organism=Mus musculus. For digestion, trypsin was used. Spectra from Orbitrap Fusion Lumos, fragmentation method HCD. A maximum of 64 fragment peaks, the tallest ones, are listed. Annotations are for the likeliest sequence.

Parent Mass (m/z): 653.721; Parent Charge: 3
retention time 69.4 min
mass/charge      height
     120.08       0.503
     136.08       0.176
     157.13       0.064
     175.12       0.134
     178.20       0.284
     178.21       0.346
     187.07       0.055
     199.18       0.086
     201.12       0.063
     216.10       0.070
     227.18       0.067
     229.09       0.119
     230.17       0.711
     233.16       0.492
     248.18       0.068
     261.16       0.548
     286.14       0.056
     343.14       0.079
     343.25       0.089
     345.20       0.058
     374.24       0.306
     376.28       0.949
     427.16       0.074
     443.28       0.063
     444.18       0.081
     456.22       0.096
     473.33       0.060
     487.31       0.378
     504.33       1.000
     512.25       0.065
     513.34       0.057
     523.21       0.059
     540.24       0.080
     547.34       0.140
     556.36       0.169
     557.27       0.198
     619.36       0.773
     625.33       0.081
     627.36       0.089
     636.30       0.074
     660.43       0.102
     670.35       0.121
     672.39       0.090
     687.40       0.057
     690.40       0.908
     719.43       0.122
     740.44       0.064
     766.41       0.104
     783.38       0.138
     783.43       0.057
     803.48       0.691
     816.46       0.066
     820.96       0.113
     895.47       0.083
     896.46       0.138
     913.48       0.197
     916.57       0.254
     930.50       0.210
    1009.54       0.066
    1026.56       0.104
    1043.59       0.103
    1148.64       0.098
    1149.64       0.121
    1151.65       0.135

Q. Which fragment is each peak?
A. 376.28 y1; 504.33 y2; 619.36 y3; 690.40 y4; 803.48 y5; 916.57 y6; 261.16 b2; 374.24 b3; 816.46 b7; 930.50 b8; 1043.59 b9; 487.31 y2-NH3; 672.39 y4-H2O; 913.48 b8-NH3; 1026.56 b9-NH3; 233.16 a2; 187.07 int(AD); 199.18 int(LL-CO); 216.10 int(TN); 227.18 int(LL); 229.09 int(NN); 343.14 int(NNN); 444.18 int(TNNN); 456.22 int(NNNL); 120.08 immonium F; 230.17 tag ion

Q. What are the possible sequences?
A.
1. IFLLTNNNLLLADQK[TMT6plex], firm, 99%

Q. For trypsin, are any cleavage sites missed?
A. No missed sites.